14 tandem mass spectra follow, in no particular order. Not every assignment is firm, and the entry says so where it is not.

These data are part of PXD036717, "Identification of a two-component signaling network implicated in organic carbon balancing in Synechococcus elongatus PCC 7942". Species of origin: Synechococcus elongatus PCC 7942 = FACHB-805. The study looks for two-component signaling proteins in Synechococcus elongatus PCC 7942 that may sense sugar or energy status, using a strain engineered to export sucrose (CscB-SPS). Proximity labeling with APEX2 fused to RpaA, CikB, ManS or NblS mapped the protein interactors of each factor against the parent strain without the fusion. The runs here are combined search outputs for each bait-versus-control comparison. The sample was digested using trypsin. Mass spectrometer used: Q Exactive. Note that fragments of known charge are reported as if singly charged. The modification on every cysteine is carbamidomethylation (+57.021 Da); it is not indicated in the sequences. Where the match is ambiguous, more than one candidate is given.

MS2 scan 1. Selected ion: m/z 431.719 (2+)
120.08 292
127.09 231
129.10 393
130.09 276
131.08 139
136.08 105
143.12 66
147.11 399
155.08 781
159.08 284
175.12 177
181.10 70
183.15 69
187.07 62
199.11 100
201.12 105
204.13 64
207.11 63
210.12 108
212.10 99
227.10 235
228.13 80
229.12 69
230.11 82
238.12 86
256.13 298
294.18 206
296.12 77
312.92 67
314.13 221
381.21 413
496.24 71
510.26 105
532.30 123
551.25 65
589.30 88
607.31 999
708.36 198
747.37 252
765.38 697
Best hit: PGTPESFK (probable)
Chemical formula: C39H59N9O13 | Observed mass: 861.423 Da | Order taken from the database: none
Marked peaks:
147.11  y1
294.18  y2
381.21  y3
510.26  y4
607.31  y5
708.36  y6
765.38  y7
155.08  b2
256.13  b3
129.10  y1-H2O
130.09  y1-NH3
589.30  y5-H2O
747.37  y7-H2O
238.12  b3-H2O
551.25  b6-H2O
127.09  a2
228.13  a3
131.08  internal-GT-CO
159.08  internal-GT
181.10  internal-TP-H2O
199.11  internal-TP
227.10  internal-PE
296.12  internal-PES-H2O
314.13  internal-PES
120.08  F immonium

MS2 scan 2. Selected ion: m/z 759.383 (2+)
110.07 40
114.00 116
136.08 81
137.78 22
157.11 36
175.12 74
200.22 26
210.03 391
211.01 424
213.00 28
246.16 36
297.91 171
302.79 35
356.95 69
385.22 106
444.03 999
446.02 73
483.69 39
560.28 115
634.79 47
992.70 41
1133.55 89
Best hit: unassigned
Observed mass: 1516.751 Da

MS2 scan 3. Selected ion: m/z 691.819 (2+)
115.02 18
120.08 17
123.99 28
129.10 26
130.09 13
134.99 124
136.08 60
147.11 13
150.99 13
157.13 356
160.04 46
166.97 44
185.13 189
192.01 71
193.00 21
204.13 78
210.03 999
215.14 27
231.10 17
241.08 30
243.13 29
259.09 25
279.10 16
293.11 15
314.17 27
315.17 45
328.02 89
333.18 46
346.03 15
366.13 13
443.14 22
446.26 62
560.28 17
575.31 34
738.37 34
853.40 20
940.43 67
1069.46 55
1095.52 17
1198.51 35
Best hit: none found
Observed mass: 1381.623 Da

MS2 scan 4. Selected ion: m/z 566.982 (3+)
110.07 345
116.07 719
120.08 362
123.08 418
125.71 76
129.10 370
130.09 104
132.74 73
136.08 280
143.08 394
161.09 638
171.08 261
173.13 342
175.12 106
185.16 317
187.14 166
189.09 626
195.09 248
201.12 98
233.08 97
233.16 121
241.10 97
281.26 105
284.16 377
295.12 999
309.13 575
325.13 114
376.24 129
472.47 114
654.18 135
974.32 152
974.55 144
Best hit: unidentified
Observed mass: 1697.924 Da

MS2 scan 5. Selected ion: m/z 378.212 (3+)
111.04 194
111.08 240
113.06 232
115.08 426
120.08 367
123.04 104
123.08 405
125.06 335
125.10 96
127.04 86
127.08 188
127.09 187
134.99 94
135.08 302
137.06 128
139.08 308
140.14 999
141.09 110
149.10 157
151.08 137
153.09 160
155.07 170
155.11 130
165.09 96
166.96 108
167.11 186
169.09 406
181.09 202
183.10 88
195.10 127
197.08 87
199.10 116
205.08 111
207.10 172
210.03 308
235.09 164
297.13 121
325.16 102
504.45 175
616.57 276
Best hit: unknown
Observed mass: 1131.614 Da

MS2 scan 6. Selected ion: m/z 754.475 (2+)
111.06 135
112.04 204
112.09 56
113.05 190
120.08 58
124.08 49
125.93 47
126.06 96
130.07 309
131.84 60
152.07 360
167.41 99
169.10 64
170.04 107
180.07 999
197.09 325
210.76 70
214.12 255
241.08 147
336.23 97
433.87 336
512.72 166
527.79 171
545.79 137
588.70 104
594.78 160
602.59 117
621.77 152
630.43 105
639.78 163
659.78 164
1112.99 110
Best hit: not identified
Observed mass: 1506.935 Da

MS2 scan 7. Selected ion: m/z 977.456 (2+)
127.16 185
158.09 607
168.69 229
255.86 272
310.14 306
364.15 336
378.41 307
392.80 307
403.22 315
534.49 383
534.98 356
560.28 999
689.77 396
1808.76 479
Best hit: none found
Observed mass: 1952.897 Da

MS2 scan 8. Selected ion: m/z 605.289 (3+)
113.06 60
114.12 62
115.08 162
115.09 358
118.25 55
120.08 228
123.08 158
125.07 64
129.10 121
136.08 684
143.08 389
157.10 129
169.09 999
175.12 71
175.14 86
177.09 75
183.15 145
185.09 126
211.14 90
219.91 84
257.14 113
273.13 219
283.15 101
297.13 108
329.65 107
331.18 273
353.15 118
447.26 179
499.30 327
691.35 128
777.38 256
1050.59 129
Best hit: no peptide assigned
Observed mass: 1812.845 Da

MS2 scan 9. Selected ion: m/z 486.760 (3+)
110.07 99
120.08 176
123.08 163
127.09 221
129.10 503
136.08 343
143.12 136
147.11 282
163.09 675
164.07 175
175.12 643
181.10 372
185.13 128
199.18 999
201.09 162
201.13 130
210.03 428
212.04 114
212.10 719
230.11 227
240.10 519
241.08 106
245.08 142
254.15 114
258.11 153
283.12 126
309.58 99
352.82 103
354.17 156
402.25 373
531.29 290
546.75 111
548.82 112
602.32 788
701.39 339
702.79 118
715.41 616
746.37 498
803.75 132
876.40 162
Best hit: no peptide assigned
Observed mass: 1457.258 Da

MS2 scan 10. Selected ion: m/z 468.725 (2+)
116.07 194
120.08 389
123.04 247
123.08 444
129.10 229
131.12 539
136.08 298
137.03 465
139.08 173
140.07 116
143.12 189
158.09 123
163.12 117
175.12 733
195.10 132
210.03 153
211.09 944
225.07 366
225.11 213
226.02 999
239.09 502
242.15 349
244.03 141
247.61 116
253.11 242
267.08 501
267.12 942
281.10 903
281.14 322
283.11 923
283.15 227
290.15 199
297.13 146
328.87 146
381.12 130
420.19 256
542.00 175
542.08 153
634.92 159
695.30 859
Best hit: none found
Observed mass: 935.435 Da

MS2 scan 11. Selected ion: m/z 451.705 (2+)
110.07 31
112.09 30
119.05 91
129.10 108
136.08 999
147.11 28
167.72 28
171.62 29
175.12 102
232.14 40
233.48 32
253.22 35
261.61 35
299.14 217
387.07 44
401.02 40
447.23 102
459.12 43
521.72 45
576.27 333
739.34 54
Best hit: YYESQGR (probable)
Chemical formula: C39H55N11O14 | Observed mass: 901.395 Da | Order taken from the database: S4-Q5
Marked peaks:
175.12  y1
232.14  y2
447.23  y4
576.27  y5
739.34  y6
299.14  a2
112.09  R-NH3 immonium
136.08  Y immonium

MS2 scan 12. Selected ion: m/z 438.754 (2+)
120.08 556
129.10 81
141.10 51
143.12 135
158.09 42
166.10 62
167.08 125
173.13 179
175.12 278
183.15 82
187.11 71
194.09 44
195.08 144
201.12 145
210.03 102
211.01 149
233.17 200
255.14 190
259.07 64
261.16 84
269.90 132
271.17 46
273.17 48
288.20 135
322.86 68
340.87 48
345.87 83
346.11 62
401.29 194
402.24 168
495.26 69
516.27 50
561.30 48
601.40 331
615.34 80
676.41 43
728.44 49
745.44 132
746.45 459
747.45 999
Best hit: QM(ox)SLLLR (probable)
Chemical formula: C37H69N11O11S | Observed mass: 875.493 Da | Order taken from the database: Q1-M2, S3-L4
Marked peaks:
175.12  y1
288.20  y2
401.29  y3
601.40  y5
158.09  y1-NH3
271.17  y2-NH3
259.07  b2-NH3
346.11  b3-NH3

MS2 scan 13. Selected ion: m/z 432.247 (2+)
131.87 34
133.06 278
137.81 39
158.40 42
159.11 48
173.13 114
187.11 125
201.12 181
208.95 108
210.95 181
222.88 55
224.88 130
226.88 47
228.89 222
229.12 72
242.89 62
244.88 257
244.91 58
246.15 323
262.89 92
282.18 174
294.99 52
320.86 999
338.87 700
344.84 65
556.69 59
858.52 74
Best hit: unassigned
Observed mass: 862.479 Da

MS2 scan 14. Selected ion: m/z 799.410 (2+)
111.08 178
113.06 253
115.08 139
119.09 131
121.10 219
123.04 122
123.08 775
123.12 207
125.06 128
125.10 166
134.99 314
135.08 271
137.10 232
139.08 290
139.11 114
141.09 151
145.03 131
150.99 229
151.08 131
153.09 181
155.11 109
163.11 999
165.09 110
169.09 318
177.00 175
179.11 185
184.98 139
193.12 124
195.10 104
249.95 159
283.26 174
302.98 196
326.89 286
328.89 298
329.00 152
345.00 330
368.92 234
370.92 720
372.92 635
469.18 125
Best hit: no reliable match
Observed mass: 1596.805 Da